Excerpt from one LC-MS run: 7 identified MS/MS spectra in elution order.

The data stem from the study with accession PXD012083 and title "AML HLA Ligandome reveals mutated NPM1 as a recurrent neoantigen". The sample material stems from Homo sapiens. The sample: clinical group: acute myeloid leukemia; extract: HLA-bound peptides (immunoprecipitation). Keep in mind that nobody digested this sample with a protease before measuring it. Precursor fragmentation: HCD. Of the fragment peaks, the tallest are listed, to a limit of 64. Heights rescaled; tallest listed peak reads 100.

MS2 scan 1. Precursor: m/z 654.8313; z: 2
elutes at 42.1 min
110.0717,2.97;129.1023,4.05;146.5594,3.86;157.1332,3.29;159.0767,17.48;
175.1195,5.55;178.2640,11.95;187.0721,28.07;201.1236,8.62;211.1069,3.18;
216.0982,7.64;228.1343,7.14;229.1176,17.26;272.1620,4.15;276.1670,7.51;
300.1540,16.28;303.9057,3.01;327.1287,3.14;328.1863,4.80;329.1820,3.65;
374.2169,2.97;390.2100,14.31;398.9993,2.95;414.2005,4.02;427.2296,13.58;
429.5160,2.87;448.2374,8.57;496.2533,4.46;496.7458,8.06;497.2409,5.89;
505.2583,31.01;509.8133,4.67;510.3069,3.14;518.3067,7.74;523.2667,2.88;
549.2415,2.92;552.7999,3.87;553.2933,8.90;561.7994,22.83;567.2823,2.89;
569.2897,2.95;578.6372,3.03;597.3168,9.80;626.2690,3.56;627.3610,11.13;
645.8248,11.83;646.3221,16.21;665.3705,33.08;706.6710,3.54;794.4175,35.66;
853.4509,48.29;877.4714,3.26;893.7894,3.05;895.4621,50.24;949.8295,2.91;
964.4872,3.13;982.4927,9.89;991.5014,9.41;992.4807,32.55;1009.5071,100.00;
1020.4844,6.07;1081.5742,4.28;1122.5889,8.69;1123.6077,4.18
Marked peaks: 175.1195 = y_1 +R, 276.1670 = y_2 +T, 390.2100 = y_3 +N, 518.3067 = y_4 +K, 665.3705 = y_5 +F, 794.4175 = y_6 +E, 895.4621 = y_7 +T, 448.2374 = y_7²⁺, 1009.5071 = y_8 +N, 505.2583 = y_8²⁺, 1122.5889 = y_9 +I, 561.7994 = y_9²⁺, 597.3168 = y_10²⁺ +A, 187.0721 = b_2 +DA, 300.1540 = b_3 +I, 414.2005 = b_4 +N, 991.5014 = y_8-H2O, 992.4807 = y_8-NH3, 496.2533 = y_8-H2O²⁺, 496.7458 = y_8-NH3²⁺, 552.7999 = y_9-H2O²⁺, 553.2933 = y_9-NH3²⁺, 497.2409 = b_5-H2O, 159.0767 = a_2, 272.1620 = a_3, 645.8248 = precursor-H2O²⁺, 646.3221 = precursor-NH3²⁺, 216.0982 = internal NT, 228.1343 = internal IN, 329.1820 = internal INT
Proposed peptides:
1. DAINTEFKNTR (secure, 99%)
Calculated mass: 1307.6470 Da
Backbone bonds with an ion: 10 of 10
Neutral mass: 1307.648 Da

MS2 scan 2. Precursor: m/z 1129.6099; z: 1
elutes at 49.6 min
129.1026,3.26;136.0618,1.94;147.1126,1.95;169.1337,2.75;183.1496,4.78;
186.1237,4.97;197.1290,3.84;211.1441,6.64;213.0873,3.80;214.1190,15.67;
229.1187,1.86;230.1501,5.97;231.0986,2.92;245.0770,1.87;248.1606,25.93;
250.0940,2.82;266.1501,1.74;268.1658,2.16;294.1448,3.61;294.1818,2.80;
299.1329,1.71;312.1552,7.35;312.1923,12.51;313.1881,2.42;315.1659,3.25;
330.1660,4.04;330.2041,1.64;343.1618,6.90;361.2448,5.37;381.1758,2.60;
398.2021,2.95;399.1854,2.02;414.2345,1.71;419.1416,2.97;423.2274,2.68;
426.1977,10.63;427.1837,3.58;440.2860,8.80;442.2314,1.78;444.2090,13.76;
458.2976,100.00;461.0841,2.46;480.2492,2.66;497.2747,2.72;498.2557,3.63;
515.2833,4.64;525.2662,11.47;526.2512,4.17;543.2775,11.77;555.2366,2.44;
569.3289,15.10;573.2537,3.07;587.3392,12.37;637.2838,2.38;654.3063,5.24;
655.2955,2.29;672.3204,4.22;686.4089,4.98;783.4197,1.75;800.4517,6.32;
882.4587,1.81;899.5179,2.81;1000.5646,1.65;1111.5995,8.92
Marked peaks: 147.1126 = y_1 +K, 248.1606 = y_2 +T, 361.2448 = y_3 +L, 458.2976 = y_4 +P, 587.3392 = y_5 +E, 686.4089 = y_6 +V, 800.4517 = y_7 +N, 899.5179 = y_8 +V, 1000.5646 = y_9 +T, 231.0986 = b_2 +ET, 330.1660 = b_3 +V, 444.2090 = b_4 +N, 543.2775 = b_5 +V, 672.3204 = b_6 +E, 882.4587 = b_8 +PL, 129.1026 = y_1-H2O, 230.1501 = y_2-H2O, 440.2860 = y_4-H2O, 569.3289 = y_5-H2O, 783.4197 = y_7-NH3, 525.2662 = b_5-H2O, 526.2512 = b_5-NH3, 654.3063 = b_6-H2O, 655.2955 = b_6-NH3, 515.2833 = a_5, 1111.5995 = precursor-H2O, 183.1496 = internal PL-CO, 186.1237 = internal VN-CO, 211.1441 = internal PL, 214.1190 = internal VN, 229.1187 = internal VE, 294.1818 = internal PLT-H2O, 312.1923 = internal PLT, 313.1881 = internal VNV, 315.1659 = internal TVN, 343.1618 = internal NVE, 414.2345 = internal TVNV, 442.2314 = internal VNVE
Proposed peptides:
1. ETVNVEPLTK (secure, 99%)
Calculated mass: 1128.6027 Da
Backbone bonds with an ion: 9 of 9
Neutral mass: 1128.603 Da

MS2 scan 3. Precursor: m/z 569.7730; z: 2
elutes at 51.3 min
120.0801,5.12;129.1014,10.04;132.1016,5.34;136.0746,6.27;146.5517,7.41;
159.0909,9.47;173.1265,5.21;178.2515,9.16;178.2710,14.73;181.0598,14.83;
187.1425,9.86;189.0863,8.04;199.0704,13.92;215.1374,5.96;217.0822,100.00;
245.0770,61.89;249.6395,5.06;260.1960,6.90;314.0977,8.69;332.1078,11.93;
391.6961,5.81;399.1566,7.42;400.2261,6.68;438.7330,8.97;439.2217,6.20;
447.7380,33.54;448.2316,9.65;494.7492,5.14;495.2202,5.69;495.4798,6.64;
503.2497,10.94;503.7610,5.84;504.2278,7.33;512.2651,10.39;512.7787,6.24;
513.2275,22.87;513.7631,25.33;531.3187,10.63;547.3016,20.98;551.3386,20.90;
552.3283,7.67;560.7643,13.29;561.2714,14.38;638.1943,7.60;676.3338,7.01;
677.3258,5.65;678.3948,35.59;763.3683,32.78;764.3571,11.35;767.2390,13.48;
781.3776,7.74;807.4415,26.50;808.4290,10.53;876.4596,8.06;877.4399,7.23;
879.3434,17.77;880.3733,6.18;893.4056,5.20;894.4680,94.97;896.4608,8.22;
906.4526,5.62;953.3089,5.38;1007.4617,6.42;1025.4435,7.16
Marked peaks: 132.1016 = y_1 +L, 260.1960 = y_2 +K, 531.3187 = y_4 +RD, 678.3948 = y_5 +F, 807.4415 = y_6 +E, 894.4680 = y_7 +S, 447.7380 = y_7²⁺, 512.2651 = y_8²⁺ +E, 245.0770 = b_2 +DE, 332.1078 = b_3 +S, 879.3434 = b_7, 1007.4617 = b_8 +K, 504.2278 = b_8²⁺, 876.4596 = y_7-H2O, 877.4399 = y_7-NH3, 438.7330 = y_7-H2O²⁺, 439.2217 = y_7-NH3²⁺, 503.2497 = y_8-H2O²⁺, 314.0977 = b_3-H2O, 495.2202 = b_8-H2O²⁺, 217.0822 = a_2, 560.7643 = precursor-H2O²⁺, 547.3016 = internal FRDK, 120.0801 = imm. F, 561.2714 = precursor-H2O²⁺ isotope
Proposed peptides:
1. DESEFRDKL (secure, 99%)
Calculated mass: 1137.5302 Da
Backbone bonds with an ion: 7 of 8
Neutral mass: 1137.531 Da

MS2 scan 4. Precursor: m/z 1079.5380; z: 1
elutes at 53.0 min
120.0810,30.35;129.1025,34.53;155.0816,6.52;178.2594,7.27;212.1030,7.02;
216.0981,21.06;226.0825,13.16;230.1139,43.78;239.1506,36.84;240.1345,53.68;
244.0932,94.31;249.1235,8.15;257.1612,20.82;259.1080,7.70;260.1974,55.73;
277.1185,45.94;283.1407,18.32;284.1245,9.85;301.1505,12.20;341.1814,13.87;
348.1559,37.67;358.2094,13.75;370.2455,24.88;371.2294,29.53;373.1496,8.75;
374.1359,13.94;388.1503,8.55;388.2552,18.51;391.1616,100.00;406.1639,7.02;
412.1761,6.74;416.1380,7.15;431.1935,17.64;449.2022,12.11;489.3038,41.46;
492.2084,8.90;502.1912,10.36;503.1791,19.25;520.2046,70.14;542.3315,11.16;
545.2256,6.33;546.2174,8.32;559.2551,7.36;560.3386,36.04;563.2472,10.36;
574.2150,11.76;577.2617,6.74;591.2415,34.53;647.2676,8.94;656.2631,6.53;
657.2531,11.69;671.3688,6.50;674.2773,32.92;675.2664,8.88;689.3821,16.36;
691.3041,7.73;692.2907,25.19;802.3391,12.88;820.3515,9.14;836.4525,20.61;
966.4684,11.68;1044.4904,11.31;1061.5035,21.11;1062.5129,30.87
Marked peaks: 260.1974 = y_2 +KL, 388.2552 = y_3 +Q, 489.3038 = y_4 +T, 560.3386 = y_5 +A, 689.3821 = y_6 +E, 836.4525 = y_7 +F, 244.0932 = b_2 +NE, 391.1616 = b_3 +F, 520.2046 = b_4 +E, 591.2415 = b_5 +A, 692.2907 = b_6 +T, 820.3515 = b_7 +Q, 370.2455 = y_3-H2O, 542.3315 = y_5-H2O, 671.3688 = y_6-H2O, 502.1912 = b_4-H2O, 503.1791 = b_4-NH3, 574.2150 = b_5-NH3, 674.2773 = b_6-H2O, 675.2664 = b_6-NH3, 802.3391 = b_7-H2O, 216.0981 = a_2, 492.2084 = a_4, 563.2472 = a_5, 1062.5129 = precursor-NH3, 212.1030 = internal TQ-H2O, 230.1139 = internal TQ, 249.1235 = internal EF-CO, 257.1612 = internal QK, 259.1080 = internal EF-H2O, 277.1185 = internal EF, 283.1407 = internal ATQ-H2O, 301.1505 = internal ATQ, 348.1559 = internal FEA, 358.2094 = internal TQK, 388.1503 = internal EFE-H2O, 406.1639 = internal EFE, 449.2022 = internal FEAT, 120.0810 = imm. F
Proposed peptides:
1. NEFEATQKL (secure, 99%)
Calculated mass: 1078.5295 Da
Backbone bonds with an ion: 6 of 8
Neutral mass: 1078.531 Da

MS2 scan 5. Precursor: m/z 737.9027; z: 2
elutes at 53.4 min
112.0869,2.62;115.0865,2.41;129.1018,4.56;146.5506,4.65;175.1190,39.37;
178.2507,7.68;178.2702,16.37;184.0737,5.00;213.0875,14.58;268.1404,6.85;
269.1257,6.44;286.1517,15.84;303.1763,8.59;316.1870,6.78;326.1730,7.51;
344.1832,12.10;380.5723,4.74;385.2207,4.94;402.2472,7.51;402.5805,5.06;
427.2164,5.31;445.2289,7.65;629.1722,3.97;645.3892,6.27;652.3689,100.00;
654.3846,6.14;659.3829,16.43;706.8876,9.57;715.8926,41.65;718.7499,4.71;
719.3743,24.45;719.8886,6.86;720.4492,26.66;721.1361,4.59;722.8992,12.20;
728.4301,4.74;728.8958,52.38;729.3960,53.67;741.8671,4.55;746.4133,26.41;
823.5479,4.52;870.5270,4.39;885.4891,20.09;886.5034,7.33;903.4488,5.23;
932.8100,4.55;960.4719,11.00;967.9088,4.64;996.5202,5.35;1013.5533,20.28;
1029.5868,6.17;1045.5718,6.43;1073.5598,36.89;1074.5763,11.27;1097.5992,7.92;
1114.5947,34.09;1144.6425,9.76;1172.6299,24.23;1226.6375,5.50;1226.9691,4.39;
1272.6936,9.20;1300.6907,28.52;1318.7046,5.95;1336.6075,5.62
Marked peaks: 175.1190 = y_1 +R, 303.1763 = y_2 +Q, 402.2472 = y_3 +V, 659.3829 = y_6 +SGL, 746.4133 = y_7 +S, 344.1832 = b_3 +(ac)-TSL, 445.2289 = b_4 +T, 729.3960 = b_6 +QR, 903.4488 = b_8 +SS, 960.4719 = b_9 +G, 1073.5598 = b_10 +L, 1172.6299 = b_11 +V, 1300.6907 = b_12 +Q, 286.1517 = y_2-NH3, 385.2207 = y_3-NH3, 885.4891 = y_8-NH3, 1013.5533 = y_9-NH3, 1114.5947 = y_10-NH3, 213.0875 = b_2-H2O, 326.1730 = b_3-H2O, 427.2164 = b_4-H2O, 316.1870 = a_3, 1272.6936 = a_12, 728.8958 = precursor-H2O²⁺, 112.0869 = imm. R-NH3
Proposed peptides:
1. (ac)-TSLTQRSSGLVQR (secure, 99%)
Calculated mass: 1473.7900 Da
Backbone bonds with an ion: 9 of 12
Neutral mass: 1473.791 Da

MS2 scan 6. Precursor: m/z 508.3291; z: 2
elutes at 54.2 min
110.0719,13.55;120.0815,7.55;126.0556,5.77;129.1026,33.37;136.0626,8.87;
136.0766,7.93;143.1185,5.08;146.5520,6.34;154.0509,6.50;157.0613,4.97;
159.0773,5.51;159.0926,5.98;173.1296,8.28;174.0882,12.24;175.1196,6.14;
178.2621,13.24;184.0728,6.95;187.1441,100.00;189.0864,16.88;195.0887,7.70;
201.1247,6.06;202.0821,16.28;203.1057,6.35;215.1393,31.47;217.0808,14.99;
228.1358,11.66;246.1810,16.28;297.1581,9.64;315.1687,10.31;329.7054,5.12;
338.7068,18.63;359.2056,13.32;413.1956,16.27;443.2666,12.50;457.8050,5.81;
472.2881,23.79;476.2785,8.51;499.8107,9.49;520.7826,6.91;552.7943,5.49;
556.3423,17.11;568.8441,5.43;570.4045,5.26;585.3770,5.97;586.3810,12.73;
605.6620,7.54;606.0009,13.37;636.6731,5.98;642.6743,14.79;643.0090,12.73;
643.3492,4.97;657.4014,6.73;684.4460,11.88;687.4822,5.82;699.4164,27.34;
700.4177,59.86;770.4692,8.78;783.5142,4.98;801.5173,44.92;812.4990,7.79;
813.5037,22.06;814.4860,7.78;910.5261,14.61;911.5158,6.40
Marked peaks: 246.1810 = y_2 +KV, 687.4822 = y_6, 801.5173 = y_7 +N, 457.8050 = y_8²⁺ +L, 215.1393 = b_2 +TL, 657.4014 = b_6, 770.4692 = b_7 +L, 783.5142 = y_7-H2O, 187.1441 = a_2, 499.8107 = precursor-NH3²⁺
Proposed peptides:
1. TLNSKLLKV (probable, 85%)
Calculated mass: 1014.6437 Da
Backbone bonds with an ion: 5 of 8
Neutral mass: 1014.644 Da
Likely interfering peptide: NSINIISPR [z=2] - 175.1196 = y_1, 202.0821 = b_2, 315.1687 = b_3, 359.2056 = y_3, 472.2881 = y_4, 699.4164 = y_6, 812.4990 = y_7

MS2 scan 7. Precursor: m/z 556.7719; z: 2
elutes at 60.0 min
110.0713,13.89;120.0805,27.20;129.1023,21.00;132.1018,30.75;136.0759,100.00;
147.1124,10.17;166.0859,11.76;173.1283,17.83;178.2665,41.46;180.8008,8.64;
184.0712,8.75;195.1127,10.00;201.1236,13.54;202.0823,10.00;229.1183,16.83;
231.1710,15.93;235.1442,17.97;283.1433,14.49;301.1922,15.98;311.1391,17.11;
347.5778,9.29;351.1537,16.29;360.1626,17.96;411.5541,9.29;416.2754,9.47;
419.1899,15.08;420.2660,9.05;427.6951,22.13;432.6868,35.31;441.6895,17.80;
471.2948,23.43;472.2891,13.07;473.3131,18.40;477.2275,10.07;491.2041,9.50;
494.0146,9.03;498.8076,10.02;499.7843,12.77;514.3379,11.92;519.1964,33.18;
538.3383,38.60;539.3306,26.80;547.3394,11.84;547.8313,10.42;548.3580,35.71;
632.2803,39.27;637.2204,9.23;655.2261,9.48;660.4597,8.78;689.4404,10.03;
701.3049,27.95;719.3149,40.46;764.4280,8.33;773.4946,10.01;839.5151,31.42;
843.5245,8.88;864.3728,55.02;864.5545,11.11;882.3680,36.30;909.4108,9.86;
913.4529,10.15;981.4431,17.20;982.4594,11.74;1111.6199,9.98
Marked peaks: 132.1018 = y_1 +I, 231.1710 = y_2 +V, 519.1964 = b_4, 632.2803 = b_5 +I, 719.3149 = b_6 +S, 360.1626 = b_6²⁺, 882.3680 = b_7 +Y, 441.6895 = b_7²⁺, 981.4431 = b_8 +V, 701.3049 = b_6-H2O, 351.1537 = b_6-H2O²⁺, 864.3728 = b_7-H2O, 432.6868 = b_7-H2O²⁺, 491.2041 = a_4, 173.1283 = internal IS-CO, 201.1236 = internal IS, 110.0713 = imm. H, 136.0759 = imm. Y
Proposed peptides:
1. DEHHISYVI (probable, 85%)
Calculated mass: 1111.5298 Da
Backbone bonds with an ion: 5 of 8
Neutral mass: 1111.529 Da